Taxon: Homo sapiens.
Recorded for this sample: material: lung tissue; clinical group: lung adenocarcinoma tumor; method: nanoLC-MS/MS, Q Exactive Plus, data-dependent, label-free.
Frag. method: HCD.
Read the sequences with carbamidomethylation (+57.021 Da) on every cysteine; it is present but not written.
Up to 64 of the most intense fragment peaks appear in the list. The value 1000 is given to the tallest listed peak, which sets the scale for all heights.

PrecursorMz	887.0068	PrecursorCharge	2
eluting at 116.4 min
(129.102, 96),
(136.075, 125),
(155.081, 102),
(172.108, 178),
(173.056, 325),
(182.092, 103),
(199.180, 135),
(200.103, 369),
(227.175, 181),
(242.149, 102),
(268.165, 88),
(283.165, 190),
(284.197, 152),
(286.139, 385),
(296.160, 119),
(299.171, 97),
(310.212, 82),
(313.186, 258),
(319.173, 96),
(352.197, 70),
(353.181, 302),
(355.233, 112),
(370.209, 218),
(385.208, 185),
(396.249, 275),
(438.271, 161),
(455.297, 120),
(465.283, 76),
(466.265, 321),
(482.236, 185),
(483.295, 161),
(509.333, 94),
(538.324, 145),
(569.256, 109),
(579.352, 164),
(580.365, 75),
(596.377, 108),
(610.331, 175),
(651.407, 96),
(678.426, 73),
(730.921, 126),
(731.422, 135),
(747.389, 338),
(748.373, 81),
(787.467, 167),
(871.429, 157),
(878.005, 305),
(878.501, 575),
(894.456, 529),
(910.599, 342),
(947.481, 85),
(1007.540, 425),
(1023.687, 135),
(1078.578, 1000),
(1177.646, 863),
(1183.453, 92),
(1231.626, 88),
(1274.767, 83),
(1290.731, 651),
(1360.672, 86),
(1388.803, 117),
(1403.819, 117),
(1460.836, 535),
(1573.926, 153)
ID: QAIGLLVAIFHKYSGR, 90%
Modifications: none
Molecular formula: C83H133N23O20
Theoretical neutral mass: 1772.0097 Da
Precursor error: -6.0 ppm
Share of listed intensity explained: 72%
Cleavages seen: 12 of 15
Source protein: Protein S100-A6 (S100A6, P06703)
Organism: Homo sapiens
Order taken from the database: Q1-A2, S14-R16
Matched peaks: 136.075 [immonium Y], 172.108 [a2], 182.092 [b2-18], 199.180 [int LL-28], 200.103 [b2], 227.175 [int LL], 242.149 [int AIG], 284.197 [int IGL], 296.160 [b3-17], 313.186 [b3], 319.173 [y3], 352.197 [b4-18], 353.181 [b4-17], 355.233 [int AIGL], 370.209 [b4], 455.297 [a5], 465.283 [b5-18], 466.265 [b5-17], 482.236 [y4], 483.295 [b5], 579.352 [b6-17], 596.377 [b6], 610.331 [y5], 730.921 [y13(2+)], 731.422 [y13(2+)+i], 747.389 [y6], 787.467 [y14(2+)], 878.005 [parent-18(2+)], 878.501 [parent-17(2+)], 894.456 [y7], 1007.540 [y8], 1078.578 [y9], 1177.646 [y10], 1274.767 [b12-17], 1290.731 [y11], 1403.819 [y12], 1460.836 [y13], 1573.926 [y14]